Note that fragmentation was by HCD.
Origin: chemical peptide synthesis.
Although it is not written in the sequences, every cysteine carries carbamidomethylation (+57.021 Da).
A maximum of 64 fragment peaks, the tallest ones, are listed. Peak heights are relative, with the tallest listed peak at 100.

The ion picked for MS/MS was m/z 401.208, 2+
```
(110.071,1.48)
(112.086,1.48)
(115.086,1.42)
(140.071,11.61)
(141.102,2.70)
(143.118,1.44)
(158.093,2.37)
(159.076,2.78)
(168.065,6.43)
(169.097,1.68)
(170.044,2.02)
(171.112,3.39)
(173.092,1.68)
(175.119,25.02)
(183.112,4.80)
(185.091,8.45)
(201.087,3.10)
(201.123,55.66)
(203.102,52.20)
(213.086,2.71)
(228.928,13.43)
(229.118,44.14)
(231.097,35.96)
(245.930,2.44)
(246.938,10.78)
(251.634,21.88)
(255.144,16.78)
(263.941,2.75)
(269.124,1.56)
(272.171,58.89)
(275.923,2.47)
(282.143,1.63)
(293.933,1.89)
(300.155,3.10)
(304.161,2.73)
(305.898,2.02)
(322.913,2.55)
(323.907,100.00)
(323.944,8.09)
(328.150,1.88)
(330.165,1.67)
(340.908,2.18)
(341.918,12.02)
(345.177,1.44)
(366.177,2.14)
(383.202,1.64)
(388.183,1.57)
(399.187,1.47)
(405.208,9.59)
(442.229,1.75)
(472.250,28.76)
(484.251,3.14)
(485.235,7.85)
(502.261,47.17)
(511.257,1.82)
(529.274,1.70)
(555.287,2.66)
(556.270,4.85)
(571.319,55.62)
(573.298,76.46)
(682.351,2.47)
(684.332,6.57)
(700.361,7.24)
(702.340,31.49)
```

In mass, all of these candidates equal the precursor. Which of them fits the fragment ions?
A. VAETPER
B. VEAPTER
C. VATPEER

Option: B; peptide: VEAPTER.

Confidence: 99%
Fragment annotation: y1 (175.119), y2 (304.161), y3 (405.208), y4 (502.261), y4^2+ (251.634), y5 (573.298), y6 (702.340), b2 (229.118), b3 (300.155), y1-NH3 (158.093), y3-NH3 (388.183), y4-H2O (484.251), y4-NH3 (485.235), y5-H2O (555.287), y5-NH3 (556.270), y6-H2O (684.332), b3-H2O (282.143), a2 (201.123), internal AP-CO (141.102), internal AP (169.097), internal EA-CO (173.092), internal EA (201.087), internal PTE (328.150), internal EAPT (399.187), imm R-NH3 (112.086)
Probable second peptide in the scan: TEVAEPR/2 at m/z 401.21, with b2 (231.097), y2 (272.171), b3 (330.165), y4 (472.250), y5 (571.319), y6 (700.361)